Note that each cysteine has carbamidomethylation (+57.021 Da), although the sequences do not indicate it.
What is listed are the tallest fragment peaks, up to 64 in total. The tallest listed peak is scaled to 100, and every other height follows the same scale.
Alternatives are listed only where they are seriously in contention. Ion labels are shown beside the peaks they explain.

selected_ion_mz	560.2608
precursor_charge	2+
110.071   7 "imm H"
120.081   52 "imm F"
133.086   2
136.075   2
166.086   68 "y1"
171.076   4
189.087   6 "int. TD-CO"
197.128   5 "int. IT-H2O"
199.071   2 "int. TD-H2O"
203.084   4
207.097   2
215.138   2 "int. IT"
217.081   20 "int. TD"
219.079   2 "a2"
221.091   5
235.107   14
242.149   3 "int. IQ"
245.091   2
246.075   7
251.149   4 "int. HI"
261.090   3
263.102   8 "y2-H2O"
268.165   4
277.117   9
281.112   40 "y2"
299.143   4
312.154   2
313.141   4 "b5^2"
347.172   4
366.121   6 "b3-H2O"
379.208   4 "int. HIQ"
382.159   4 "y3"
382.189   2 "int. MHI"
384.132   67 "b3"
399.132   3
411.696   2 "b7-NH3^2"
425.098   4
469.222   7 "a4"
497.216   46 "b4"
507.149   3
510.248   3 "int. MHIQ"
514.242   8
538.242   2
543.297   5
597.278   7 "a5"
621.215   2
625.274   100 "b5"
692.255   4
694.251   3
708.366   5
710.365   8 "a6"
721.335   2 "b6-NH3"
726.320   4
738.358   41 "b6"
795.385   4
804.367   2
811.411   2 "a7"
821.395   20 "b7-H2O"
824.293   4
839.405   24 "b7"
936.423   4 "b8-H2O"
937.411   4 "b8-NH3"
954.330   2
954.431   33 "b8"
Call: DMHIQITDF (prob. 99%)
Elemental formula: C49H74N12O16S; Calculated mass: 1118.5066 Da; Error: +0.4 ppm; Bond coverage: 6 of 8; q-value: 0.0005; Stretches of unproven order: D1-H3

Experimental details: The study looks for mycobacterial peptides presented by HLA molecules on THP-1 macrophages infected with BCG, to find new tuberculosis vaccine antigens. HLA class I (W6/32) peptides were eluted from infected cells under several conditions (live or heat-killed BCG, with or without IFN-gamma plus anti-IL10, harvested at 1 or 7 days). Each sample was split into two HPLC fraction pools. Conditions of this sample: organism: Homo sapiens infected with Mycobacterium bovis BCG; strain: THP-1; material: macrophage-like cells (PMA-differentiated); treatment: infection with BCG-GFP; extract: HLA class I-bound peptides (W6/32 immunoprecipitation); fraction: pooled odd HPLC fractions. The samples were not digested with a protease. Instrument = Orbitrap Fusion Lumos.